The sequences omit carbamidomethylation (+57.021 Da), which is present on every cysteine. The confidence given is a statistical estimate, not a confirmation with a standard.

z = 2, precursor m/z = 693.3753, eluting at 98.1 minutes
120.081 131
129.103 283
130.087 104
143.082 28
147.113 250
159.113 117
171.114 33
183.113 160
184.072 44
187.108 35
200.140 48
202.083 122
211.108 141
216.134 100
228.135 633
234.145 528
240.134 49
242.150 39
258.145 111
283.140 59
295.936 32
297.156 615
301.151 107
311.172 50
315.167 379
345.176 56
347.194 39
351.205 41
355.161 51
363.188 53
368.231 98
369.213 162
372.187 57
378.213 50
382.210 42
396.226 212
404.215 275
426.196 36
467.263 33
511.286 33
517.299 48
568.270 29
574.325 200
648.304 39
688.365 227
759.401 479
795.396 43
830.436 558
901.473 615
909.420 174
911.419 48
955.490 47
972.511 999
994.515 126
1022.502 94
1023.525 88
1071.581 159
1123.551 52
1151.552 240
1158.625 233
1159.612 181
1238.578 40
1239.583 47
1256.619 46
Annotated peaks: 147.113 y1, 347.194 y3, 404.215 y4, 517.299 y5, 574.325 y6, 688.365 y7, 759.401 y8, 830.436 y9, 901.473 y10, 972.511 y11, 1071.581 y12, 1158.625 y13, 228.135 b2, 315.167 b3, 129.103 y1-H2O, 130.087 y1-NH3, 258.145 y2-H2O, 955.490 y11-NH3, 211.108 b2-NH3, 297.156 b3-H2O, 396.226 b4-H2O, 467.263 b5-H2O, 795.396 b9-NH3, 200.140 a2, 143.082 int. AA, 159.113 int. SV-CO, 171.114 int. VA, 184.072 int. NS-H2O, 187.108 int. SV, 202.083 int. NS, 242.150 int. VAA, 283.140 int. NSV-H2O, 301.151 int. NSV, 372.187 int. NSVA
Assignment: LNSVAAAANGLGAEK (confidence 0.99)
Error: +3.6 ppm; Matched intensity: 72%; Protein match: Zinc finger protein 703 (ZNF703, Q9H7S9); Organism: Homo sapiens; Measured neutral mass: 1384.736 Da; Stretches of unproven order: L1-N2, A13-E14

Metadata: Taxonomy: Homo sapiens. Conditions of this sample: strain: HEK293T; material: cells; method: Q Exactive, data-dependent MS/MS. Protein digestion was performed with trypsin. Tandem mass spectra were obtained by HCD.